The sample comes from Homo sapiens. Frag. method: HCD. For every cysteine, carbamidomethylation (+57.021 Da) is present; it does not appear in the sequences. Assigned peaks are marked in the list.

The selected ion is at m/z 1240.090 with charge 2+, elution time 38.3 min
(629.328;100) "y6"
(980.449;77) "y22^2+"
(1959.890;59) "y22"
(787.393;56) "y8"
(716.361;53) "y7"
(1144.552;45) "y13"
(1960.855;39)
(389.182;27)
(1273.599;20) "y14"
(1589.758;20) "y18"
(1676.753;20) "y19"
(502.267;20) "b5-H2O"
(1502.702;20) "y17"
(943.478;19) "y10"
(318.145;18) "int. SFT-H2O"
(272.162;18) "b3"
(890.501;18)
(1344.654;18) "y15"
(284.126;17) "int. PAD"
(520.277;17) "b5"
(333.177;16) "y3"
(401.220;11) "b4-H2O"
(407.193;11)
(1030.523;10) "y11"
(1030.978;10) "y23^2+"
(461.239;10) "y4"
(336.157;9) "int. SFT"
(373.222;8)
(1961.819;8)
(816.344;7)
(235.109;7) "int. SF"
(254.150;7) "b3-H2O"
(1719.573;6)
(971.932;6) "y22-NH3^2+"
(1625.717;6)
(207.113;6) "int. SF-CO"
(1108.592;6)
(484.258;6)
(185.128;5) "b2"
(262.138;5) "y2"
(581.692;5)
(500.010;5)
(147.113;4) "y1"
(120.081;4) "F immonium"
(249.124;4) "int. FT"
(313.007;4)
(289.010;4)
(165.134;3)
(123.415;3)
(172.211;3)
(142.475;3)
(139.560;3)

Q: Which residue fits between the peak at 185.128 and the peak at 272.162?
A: Observed difference: 87.034. Matching residue: serine (S). Residue mass: 87.032.

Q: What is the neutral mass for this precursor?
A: Applying (m/z − 1.00728) × 2 yields 2478.165 Da.

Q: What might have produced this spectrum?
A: ALSFTPADSSGTAEGGSGVASPAQADK (firm, 99%)

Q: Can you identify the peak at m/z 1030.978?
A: m/z 1030.978 is assigned as y23^2+, that is, the last 23 residues (TPADSSGTAEGGSGVASPAQADK), charge 2+.

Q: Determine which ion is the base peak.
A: Ion: y6. m/z: 629.328. Corresponds to the last 6 residues (PAQADK), charge 1+.

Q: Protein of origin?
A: Methionine-R-sulfoxide reductase B3 (MSRB3, Q8IXL7), residues 163 to 189.